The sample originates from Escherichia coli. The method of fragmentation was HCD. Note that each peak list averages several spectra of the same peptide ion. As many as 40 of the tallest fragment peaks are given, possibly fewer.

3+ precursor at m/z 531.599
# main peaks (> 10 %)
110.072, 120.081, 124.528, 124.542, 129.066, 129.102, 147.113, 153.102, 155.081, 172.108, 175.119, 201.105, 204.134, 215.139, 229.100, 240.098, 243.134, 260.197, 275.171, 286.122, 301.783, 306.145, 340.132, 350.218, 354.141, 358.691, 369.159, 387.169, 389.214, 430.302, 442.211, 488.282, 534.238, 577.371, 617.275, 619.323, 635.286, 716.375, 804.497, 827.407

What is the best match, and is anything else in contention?
PGMTFTIEPMVNAGK
Posterior probability: 99%
Competing matches: -

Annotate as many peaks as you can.
  120.081 imm F
  129.066 AG internal
  129.102 y1-H2O
  147.113 y1
  155.081 b2
  201.105 PM-CO internal
  204.134 y2
  215.139 TI internal
  229.100 PM internal
  243.134 IE internal
  275.171 y3
  286.122 b3
  358.691 y7 2+
  369.159 b4-H2O
  387.169 b4
  389.214 y4
  442.211 PMVN internal
  488.282 y5
  534.238 b5
  617.275 b6-H2O
  619.323 y6
  635.286 b6
  716.375 y7
  827.407 y8-H2O

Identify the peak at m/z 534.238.
Identity of m/z 534.238: b5 - the first 5 residues (PGMTF), charge 1+.

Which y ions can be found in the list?
y1, y2, y3, y4, y5, y6 and y7.